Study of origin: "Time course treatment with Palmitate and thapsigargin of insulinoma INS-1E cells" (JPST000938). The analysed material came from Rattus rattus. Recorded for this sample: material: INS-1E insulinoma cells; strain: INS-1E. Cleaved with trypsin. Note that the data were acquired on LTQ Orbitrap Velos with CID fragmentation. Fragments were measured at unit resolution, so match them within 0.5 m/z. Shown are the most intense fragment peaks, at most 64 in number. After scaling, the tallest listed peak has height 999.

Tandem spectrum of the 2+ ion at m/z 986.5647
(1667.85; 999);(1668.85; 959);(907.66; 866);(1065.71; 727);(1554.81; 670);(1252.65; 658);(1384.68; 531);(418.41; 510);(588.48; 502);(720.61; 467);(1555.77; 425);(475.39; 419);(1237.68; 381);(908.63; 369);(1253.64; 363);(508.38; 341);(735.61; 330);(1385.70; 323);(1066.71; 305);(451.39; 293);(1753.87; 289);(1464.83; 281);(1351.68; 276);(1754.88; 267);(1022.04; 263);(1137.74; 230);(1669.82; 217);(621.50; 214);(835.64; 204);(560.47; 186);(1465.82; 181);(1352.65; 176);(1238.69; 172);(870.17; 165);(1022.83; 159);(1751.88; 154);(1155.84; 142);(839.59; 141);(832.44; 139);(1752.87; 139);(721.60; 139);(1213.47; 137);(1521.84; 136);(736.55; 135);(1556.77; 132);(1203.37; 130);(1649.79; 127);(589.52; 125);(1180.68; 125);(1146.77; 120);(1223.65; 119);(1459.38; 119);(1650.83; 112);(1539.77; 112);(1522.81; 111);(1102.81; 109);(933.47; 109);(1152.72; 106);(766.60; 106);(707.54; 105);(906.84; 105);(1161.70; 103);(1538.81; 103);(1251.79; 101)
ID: [+304.2054]-LGIFGDTEDVLGK[+304.2054], 99%
Formula: C75[13C]14H146N20[15N]2O27
Mass error: +0.5 ppm
Matched intensity: 65%
Cleavages seen: 11 of 12
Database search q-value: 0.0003
Source protein: Sarcoplasmic/endoplasmic reticulum calcium ATPase 3 (Atp2a3, P18596)
Residues: 639-651
Neutral mass: 1971.115 Da
Annotation:
(1667.85; 999) <n/a>;(1668.85; 959) <n/a>;(907.66; 866) <b6>;(1065.71; 727) <y7>;(1554.81; 670) <y12>;(1252.65; 658) <b9>;(1384.68; 531) <y10>;(418.41; 510) <b1>;(588.48; 502) <b3>;(720.61; 467) <y4>;(1555.77; 425) <y12+i>;(475.39; 419) <b2>;(1237.68; 381) <y9>;(908.63; 369) <b6+i>;(1253.64; 363) <b9+i>;(508.38; 341) <y2>;(735.61; 330) <b4>;(1385.70; 323) <y10+i>;(1066.71; 305) <y7+i>;(451.39; 293) <y1>;(1753.87; 289) <n/a>;(1464.83; 281) <b11>;(1351.68; 276) <b10>;(1754.88; 267) <n/a>;(1022.04; 263) <n/a>;(1137.74; 230) <b8>;(1669.82; 217) <n/a>;(621.50; 214) <y3>;(835.64; 204) <y5>;(560.47; 186) <a3>;(1465.82; 181) <b11+i>;(1352.65; 176) <b10+i>;(1238.69; 172) <y9+i>;(870.17; 165) <n/a>;(1022.83; 159) <n/a>;(1751.88; 154) <n/a>;(1155.84; 142) <n/a>;(839.59; 141) <n/a>;(832.44; 139) <n/a>;(1752.87; 139) <n/a>;(721.60; 139) <y4+i>;(1213.47; 137) <n/a>;(1521.84; 136) <b12>;(736.55; 135) <b4+i>;(1556.77; 132) <n/a>;(1203.37; 130) <n/a>;(1649.79; 127) <n/a>;(589.52; 125) <b3+i>;(1180.68; 125) <y8>;(1146.77; 120) <n/a>;(1223.65; 119) <n/a>;(1459.38; 119) <n/a>;(1650.83; 112) <n/a>;(1539.77; 112) <n/a>;(1522.81; 111) <b12+i>;(1102.81; 109) <n/a>;(933.47; 109) <n/a>;(1152.72; 106) <n/a>;(766.60; 106) <n/a>;(707.54; 105) <a4>;(906.84; 105) <n/a>;(1161.70; 103) <n/a>;(1538.81; 103) <n/a>;(1251.79; 101) <n/a>